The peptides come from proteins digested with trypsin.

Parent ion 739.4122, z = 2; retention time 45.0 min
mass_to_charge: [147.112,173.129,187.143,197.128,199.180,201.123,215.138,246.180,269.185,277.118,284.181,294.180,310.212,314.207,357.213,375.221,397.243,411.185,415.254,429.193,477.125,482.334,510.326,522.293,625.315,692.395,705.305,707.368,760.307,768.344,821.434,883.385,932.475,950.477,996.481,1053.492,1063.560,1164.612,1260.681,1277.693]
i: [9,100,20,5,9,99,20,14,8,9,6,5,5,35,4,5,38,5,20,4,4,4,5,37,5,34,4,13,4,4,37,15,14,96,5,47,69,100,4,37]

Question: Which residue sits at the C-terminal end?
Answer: Lysine (K).

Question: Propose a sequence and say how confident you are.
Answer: SLLTIEEGIFEVK
Match probability: 99%

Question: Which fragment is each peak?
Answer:
147.112 y1
173.129 a2
187.143 LT-CO internal
197.128 LT-H2O internal
201.123 b2
215.138 LT internal
246.180 y2
277.118 FE internal
314.207 b3
357.213 y3-H2O
375.221 y3
397.243 b4-H2O
415.254 b4
429.193 IEEG internal
510.326 b5-H2O
522.293 y4
692.395 y6
821.434 y7
932.475 y8-H2O
950.477 y8
1063.560 y9
1164.612 y10
1260.681 y11-NH3
1277.693 y11

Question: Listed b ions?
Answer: b2, b3 and b4.

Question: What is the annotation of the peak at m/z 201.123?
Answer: The ion observed at m/z 201.123 is b2. It represents the first 2 residues (SL), charge 1+.